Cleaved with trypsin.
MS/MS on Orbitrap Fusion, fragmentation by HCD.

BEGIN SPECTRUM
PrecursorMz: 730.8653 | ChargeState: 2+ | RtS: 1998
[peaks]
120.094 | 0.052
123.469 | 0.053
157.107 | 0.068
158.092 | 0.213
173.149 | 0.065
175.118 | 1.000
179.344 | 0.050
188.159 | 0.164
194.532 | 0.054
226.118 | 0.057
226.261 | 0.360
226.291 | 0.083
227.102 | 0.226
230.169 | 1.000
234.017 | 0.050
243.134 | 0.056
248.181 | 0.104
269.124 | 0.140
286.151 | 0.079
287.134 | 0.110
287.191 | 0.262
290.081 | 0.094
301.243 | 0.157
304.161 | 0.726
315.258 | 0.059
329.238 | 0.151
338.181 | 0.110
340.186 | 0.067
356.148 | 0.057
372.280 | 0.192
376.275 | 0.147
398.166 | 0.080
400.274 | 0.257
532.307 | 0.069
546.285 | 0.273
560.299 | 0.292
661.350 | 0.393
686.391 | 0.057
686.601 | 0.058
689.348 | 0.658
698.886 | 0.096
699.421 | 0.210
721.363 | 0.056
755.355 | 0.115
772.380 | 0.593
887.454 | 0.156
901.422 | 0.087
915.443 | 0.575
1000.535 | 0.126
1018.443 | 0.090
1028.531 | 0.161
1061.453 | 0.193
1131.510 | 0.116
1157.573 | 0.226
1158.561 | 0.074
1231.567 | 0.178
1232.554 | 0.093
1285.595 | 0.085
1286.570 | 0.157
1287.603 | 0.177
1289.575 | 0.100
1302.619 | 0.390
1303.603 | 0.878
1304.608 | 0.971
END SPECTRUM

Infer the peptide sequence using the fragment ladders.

The precursor is at m/z 730.8653, its charge is 2+, and its neutral mass is 1459.716 Da.

In the y series, reading runs from the C-terminus and begins at water plus a proton (19.018):
y1 175.118: +156.100 = R
y2 304.161: +129.043 = E
y4 546.285: +242.124 = possibly E + L/I
y6 772.380: +226.095 = possibly E + P
y7 901.422: +129.042 = E
y8 1061.453: +160.031 = C(+57.02)
Gap between the last y ion and the whole peptide (MH+): 399.27 = possibly A + V, or G + L/I, after taking off the terminal +229.16

b series, read from the N-terminus, starting from a proton (1.007):
b1 287.191: +286.184 = G with the terminal +229.16
b2 400.274: +113.083 = L/I
b3 560.299: +160.025 = C(+57.02)
b4 689.348: +129.049 = E
b6 915.443: +226.095 = possibly E + P
b7 1028.531: +113.088 = L/I
b8 1157.573: +129.042 = E
What remains between the final b ion and the whole peptide (MH+, less water)? 285.14 = possibly E + R, or V + W

Putting the steps together: (tmt)-GLC(cam)E(226.095 Da)LEER. This is not a full sequence. L = Leu or Ile.

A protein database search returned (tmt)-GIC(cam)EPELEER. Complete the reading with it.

The gap of 226.095 is PE, calculated 226.095.
Its calculated mass is 1459.718 Da, and the precursor gives 1459.716.

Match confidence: secure
Annotation: y1 = 175.118; cleaved tag = 230.169; y2 = 304.161; b4 = 689.348; y6 = 772.380; b6 = 915.443; a4 = 661.350; b3 = 560.299; y4 = 546.285; b1 = 287.191; b2 = 400.274; internal EP = 227.102; b8 = 1157.573; y1-NH3 = 158.092; y8 = 1061.453; a2 = 372.280; b7 = 1028.531; a7 = 1000.535; y6-NH3 = 755.355; y2-NH3 = 287.134; internal C(cam)E = 290.081; y7 = 901.422; y2-H2O = 286.151; a3 = 532.307; y1-H2O = 157.107; internal PEL = 340.186; internal EL = 243.134